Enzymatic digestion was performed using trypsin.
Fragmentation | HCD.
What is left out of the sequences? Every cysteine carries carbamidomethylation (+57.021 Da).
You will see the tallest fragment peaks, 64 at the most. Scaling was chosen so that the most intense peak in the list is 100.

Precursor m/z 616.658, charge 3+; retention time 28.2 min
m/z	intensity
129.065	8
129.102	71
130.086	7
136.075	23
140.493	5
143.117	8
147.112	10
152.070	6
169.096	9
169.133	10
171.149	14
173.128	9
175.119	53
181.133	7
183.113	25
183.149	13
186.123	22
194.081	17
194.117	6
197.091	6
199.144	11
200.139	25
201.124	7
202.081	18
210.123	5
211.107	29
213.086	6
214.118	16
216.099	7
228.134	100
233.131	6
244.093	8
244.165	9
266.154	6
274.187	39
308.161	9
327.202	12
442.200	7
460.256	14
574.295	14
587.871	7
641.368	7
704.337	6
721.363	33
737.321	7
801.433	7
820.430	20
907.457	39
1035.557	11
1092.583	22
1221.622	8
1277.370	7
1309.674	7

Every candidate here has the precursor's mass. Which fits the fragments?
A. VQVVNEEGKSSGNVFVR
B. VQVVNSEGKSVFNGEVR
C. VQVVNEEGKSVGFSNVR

Result: B, VQVVNSEGKSVFNGEVR.

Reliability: 0.99
Peak assignments:
mz,ion
175.119,y1
274.187,y2
460.256,y4
574.295,y5
721.363,y6
820.430,y7
907.457,y8
1035.557,y9
1092.583,y10
1221.622,y11
228.134,b2
327.202,b3
704.337,y6-NH3
210.123,b2-H2O
211.107,b2-NH3
200.139,a2
171.149,int VV-CO
186.123,int GK
199.144,int VV
202.081,int NS
214.118,int VN